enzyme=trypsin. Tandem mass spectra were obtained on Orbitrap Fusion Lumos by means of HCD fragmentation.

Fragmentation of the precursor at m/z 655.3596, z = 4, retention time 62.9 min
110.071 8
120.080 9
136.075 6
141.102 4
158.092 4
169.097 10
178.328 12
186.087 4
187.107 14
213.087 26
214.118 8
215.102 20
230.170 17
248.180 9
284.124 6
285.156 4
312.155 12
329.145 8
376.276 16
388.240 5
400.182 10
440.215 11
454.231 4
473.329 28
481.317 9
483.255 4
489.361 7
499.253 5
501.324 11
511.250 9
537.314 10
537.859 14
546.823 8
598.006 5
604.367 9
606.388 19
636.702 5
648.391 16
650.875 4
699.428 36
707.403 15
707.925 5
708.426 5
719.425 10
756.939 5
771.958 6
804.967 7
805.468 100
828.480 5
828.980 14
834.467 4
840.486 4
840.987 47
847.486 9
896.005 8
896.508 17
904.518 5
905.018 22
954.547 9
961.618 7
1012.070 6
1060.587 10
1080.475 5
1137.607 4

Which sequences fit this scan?
VDVNAPDVQAPDWHLK[TMT6plex]MPK[TMT6plex] - 99%

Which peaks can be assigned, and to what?
805.468 y9^2, 840.987 y10^2, 699.428 y7^2, 473.329 y2, 213.087 internal PD, 905.018 y11^2, 215.102 b2, 606.388 y6^2, 896.508 y11-NH3^2, 230.170 intact tag, 376.276 y1, 707.403 y14^3, 187.107 a2, 537.859 y5^2, 312.155 internal PDV, 440.215 internal PDVQ, 537.314 y9^3, 1060.587 y14^2, 400.182 internal DVNA, 169.097 internal AP, 604.367 y3, 954.547 y12^2, 481.317 y4^2, 511.250 internal PDVQA, 896.005 y11-H2O^2, 214.118 internal VN, 329.145 internal DVN, 110.071 immonium H, 961.618 y4, 284.124 internal APD, 1012.070 y13^2, 756.939 y8^2, 499.253 b5, 636.702 y12^3, 158.092 internal NA-CO, 141.102 internal AP-CO, 285.156 internal VNA, 186.087 internal NA

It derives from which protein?
Neuroblast differentiation-associated protein AHNAK (AHNAK, Q09666), residues 2494 to 2512.

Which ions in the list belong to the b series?
b2 and b5.

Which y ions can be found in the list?
y1, y2, y3, y4, y5, y6, y7, y8, y9, y10, y11, y12, y13 and y14.

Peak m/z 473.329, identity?
The ion observed at m/z 473.329 is y2. It represents the last 2 residues (PK), charge 1+.